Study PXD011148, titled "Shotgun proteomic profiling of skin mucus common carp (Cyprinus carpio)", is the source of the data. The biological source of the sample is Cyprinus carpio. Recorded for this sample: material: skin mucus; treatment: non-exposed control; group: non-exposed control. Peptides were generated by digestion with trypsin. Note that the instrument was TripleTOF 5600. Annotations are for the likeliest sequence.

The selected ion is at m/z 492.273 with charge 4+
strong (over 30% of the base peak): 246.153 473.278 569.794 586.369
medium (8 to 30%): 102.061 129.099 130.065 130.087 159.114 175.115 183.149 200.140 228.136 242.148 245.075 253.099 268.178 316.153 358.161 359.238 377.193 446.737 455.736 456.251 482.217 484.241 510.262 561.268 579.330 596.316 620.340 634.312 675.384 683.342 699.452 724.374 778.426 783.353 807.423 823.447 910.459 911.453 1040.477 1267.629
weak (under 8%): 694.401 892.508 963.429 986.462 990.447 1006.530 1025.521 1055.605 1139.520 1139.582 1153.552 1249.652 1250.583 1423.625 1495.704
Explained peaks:
246.153	y2
359.238	y3
473.278	y4
586.369	y5
699.452	y6
228.136	b2
724.374	b7
823.447	b8
910.459	b9
455.736	b9++
569.794	b11++
1267.629	b12
634.312	b12++
456.251	y4-NH3
446.737	b9-H2O++
1006.530	b10-NH3
1250.583	b12-NH3
200.140	a2
245.075	int. DE
358.161	int. LDE
Sequence: NIKHSGSVSLDEIINIAR
Confidence: high
Molecular formula: C84H144N26O28 | Calculated monoisotopic mass: 1965.0643 Da | Backbone bonds with an ion: 10 of 17 | From protein: Large ribosomal subunit protein uL11 (rpl12, A0A8C1TJR6) | Order not fixed by the main ion series: N1-I2, K3-S7, L10-D11, A17-R18